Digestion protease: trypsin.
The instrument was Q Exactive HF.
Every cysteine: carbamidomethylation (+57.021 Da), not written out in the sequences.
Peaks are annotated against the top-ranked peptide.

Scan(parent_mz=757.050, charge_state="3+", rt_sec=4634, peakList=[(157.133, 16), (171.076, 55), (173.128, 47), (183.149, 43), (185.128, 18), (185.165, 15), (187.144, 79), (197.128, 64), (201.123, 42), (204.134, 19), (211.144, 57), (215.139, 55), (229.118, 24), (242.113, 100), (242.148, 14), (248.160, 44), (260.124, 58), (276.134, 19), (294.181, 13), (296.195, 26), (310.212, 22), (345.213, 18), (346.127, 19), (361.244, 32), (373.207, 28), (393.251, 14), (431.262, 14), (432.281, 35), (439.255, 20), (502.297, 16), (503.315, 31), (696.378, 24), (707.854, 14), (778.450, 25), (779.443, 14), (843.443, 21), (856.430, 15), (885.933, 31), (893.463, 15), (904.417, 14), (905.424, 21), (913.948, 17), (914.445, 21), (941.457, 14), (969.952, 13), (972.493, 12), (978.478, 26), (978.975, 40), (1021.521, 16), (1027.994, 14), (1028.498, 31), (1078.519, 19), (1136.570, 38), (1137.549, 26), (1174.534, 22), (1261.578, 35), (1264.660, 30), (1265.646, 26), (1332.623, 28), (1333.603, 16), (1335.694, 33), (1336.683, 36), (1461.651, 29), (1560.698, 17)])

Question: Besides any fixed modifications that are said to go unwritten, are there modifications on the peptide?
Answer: No, there is none to report.

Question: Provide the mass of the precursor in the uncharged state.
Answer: Take the m/z, subtract 1.00728, multiply what remains by 3, and you get 2268.128 Da.

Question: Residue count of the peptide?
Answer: A total of 20 residues.

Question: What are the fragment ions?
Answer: 187.144 [a(2)], 197.128 [b(2)-H2O], 215.139 [b(2)], 248.160 [y(2)], 978.975 [y(17)^2+ iso1], 1136.570 [y(10)], 432.281 [y(4)], 1335.694 [y(12)], 361.244 [y(3)], 1028.498 [y(18)^2+ iso1], 503.315 [y(5)], 1264.660 [y(11)], 296.195 [b(3)-H2O], 978.478 [y(17)^2+], 778.450 [y(7)], 914.445 [y(16)^2+ iso1], 905.424 [y(16)-NH3^2+], 1078.519 [y(19)^2+], 913.948 [y(16)^2+], 1021.521 [y(9)], 893.463 [y(8)], 856.430 [y(15)^2+], 1027.994 [y(18)^2+], 969.952 [y(17)-NH3^2+]

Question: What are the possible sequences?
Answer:
* ITVEDTFQAKDQDFQAALTK, near certain

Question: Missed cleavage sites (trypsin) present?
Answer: Yes: after K10 (1 in all).

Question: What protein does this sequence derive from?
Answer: ABC transporter substrate-binding protein (IGS65_000420, A0AAX1K2I9), residues 208 to 227.

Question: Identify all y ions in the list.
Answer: y2, y3, y4, y5, y7, y8, y9, y10, y11, y12, y15, y16, y17, y18 and y19.